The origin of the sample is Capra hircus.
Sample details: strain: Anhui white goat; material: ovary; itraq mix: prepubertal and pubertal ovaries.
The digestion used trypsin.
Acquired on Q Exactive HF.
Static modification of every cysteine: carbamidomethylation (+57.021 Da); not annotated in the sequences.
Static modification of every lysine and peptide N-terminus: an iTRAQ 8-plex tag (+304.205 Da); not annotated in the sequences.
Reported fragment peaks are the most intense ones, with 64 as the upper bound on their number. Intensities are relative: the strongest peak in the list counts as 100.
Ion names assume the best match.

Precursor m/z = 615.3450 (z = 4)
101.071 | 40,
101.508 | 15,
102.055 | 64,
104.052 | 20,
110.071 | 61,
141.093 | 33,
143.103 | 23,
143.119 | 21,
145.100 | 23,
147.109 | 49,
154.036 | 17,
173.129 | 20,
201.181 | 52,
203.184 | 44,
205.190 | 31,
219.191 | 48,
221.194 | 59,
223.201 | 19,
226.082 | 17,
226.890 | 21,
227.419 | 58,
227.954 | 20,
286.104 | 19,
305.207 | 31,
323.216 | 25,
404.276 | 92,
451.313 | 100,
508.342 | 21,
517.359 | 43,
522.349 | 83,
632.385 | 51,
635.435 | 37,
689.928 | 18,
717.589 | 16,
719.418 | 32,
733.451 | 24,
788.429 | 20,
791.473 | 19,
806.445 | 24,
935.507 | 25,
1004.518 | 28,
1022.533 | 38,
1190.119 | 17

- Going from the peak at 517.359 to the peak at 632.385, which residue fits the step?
  Taking the difference yields 115.026, in agreement with aspartate (D), residue mass 115.027.

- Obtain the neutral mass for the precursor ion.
  2457.351 Da, i.e. (m/z − 1.00728) × 4.

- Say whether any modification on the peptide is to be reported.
  None to report.

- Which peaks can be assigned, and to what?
  y1 +K 451.313, y2 +A 522.349, y3 +I 635.435, b1 +V 404.276, b2 +L 517.359, b3 +D 632.385, b4 +S 719.418, b5 +S 806.445, b7 +ES 1022.533, b5-H2O 788.429, b7-H2O 1004.518, Imm-Q 101.071, Imm-E 102.055, whole tag 305.207

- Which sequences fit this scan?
  1. VLDSSESIGLQNFEIAK, 99%